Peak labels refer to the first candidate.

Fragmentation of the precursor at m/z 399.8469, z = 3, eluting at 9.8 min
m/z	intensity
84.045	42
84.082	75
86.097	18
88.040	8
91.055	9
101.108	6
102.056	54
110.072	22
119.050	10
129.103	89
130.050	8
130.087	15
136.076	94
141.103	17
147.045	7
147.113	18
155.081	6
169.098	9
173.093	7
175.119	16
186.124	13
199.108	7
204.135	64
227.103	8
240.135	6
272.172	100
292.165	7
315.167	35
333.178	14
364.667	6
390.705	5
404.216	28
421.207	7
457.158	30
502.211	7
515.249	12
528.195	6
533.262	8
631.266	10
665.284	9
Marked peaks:
147.113 → y1
204.135 → y2
333.178 → y3
404.216 → y4
533.262 → y5
292.165 → b2
421.207 → b3
665.284 → b5
129.103 → y1-H2O
130.087 → y1-NH3
186.124 → y2-H2O
315.167 → y3-H2O
515.249 → y5-H2O
631.266 → y6-NH3
84.045 → immonium E-H2O
84.082 → immonium K-NH3
88.040 → immonium D
101.108 → immonium K
102.056 → immonium E
136.076 → immonium Y
Putative peptide: YKEEDEAEGK [almost certain]
Modified residues: none; Molecular formula: C50H76N12O22; Monoisotopic mass: 1196.5197 Da; Backbone bonds with an ion: 7 of 9; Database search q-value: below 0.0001; Protein match: Uncharacterized protein (FUG_LOCUS258077, A0A2H3HNI4); Protein's organism: Gibberella zeae; Neutral mass: 1196.519 Da; Residues the ladder does not order: Y1-K2, E4-D5

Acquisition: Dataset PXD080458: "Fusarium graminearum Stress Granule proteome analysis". Origin (species): Fusarium graminearum. Sample details: extract: stress granule-enriched fraction. For digestion, trypsin was used. Source instrument: Q Exactive.